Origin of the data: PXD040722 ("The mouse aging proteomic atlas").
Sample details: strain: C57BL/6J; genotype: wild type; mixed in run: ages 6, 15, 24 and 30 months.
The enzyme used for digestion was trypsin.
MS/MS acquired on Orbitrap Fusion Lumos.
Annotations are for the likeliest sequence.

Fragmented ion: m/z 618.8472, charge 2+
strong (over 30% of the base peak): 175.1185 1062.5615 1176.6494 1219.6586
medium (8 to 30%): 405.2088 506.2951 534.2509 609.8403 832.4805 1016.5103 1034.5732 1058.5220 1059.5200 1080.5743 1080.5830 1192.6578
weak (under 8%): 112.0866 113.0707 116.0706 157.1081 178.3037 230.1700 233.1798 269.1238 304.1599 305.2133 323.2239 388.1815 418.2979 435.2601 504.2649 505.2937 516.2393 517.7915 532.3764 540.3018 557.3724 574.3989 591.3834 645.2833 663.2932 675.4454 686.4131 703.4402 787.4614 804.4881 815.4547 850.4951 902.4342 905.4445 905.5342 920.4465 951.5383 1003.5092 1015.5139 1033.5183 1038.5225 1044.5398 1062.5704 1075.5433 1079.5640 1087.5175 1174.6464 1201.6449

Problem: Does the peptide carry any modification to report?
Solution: Yes. Reportable: a TMTpro tag on the N-terminus.

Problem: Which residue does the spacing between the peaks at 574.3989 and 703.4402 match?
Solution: The gap equals 129.0413 and corresponds to glutamate (E), which has a residue mass of 129.0426.

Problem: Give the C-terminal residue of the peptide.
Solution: R, arginine.

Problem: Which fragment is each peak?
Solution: y1 175.1185; y2 304.1599; y3 405.2088; y4 534.2509; y5 663.2932; b1 418.2979; b2 574.3989; b3 703.4402; b4 832.4805; b6 1062.5704; y1-H2O 157.1081; y3-NH3 388.1815; y4-H2O 516.2393; y5-H2O 645.2833; b2-NH3 557.3724; b3-NH3 686.4131; b4-NH3 815.4547; a3 675.4454; a4 804.4881; a6 1034.5732; precursor-H2O²⁺ 609.8403; immonium R-NH3 112.0866; cleaved tag 305.2133

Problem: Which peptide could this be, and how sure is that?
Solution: [+304.2071]-LREETER
Confidence in the match: confident

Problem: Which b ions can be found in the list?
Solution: b1, b2, b3, b4 and b6.

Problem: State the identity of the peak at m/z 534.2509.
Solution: The ion at m/z 534.2509 is y4, corresponding to the last 4 residues (ETER), charge 1+.

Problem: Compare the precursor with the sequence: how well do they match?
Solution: The theoretical m/z is 618.8470, which gives an error of +0.3 ppm.

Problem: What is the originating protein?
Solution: Dynamin-2 (Dnm2, P39054), residues 452 to 458.